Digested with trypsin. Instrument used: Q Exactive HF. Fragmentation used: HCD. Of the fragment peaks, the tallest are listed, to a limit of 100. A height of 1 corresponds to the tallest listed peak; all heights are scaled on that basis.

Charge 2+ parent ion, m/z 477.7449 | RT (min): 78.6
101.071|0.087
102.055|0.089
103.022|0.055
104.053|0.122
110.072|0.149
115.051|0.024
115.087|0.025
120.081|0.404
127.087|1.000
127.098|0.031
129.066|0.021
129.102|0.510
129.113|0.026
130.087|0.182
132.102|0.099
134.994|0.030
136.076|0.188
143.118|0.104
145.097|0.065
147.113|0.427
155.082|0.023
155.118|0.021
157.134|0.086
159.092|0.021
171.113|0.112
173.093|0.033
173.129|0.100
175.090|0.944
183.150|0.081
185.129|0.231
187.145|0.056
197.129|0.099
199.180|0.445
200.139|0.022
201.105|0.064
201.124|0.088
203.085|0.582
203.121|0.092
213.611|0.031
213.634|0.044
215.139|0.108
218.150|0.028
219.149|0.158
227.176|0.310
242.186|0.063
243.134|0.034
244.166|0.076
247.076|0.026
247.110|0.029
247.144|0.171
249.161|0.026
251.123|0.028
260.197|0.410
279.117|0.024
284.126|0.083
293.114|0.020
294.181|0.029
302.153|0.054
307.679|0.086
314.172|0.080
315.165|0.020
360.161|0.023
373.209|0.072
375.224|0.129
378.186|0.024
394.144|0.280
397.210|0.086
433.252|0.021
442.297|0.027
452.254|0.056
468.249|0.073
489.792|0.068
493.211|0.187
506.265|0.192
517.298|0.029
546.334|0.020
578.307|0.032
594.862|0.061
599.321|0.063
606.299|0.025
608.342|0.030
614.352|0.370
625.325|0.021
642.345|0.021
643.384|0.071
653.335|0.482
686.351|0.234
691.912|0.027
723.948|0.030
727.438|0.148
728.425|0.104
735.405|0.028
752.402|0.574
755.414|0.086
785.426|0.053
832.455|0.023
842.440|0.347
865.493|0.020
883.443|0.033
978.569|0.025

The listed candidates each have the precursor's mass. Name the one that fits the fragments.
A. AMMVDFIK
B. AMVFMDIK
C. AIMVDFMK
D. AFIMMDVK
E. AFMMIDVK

B, sequence AMVFMDIK. Number of matched b and y ions: 5 for A, 9 for B, 3 for C, 2 for D and 2 for E.

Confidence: high
Fragment ions: 147.113 (y1), 260.197 (y2), 375.224 (y3), 506.265 (y4), 653.335 (y5), 752.402 (y6), 883.443 (y7), 203.085 (b2), 302.153 (b3), 129.102 (y1-H2O), 130.087 (y1-NH3), 242.186 (y2-H2O), 175.090 (a2), 360.161 (internal MDI), 378.186 (internal MVF), 394.144 (internal FMD), 493.211 (internal VFMD), 104.053 (imm. M), 120.081 (imm. F)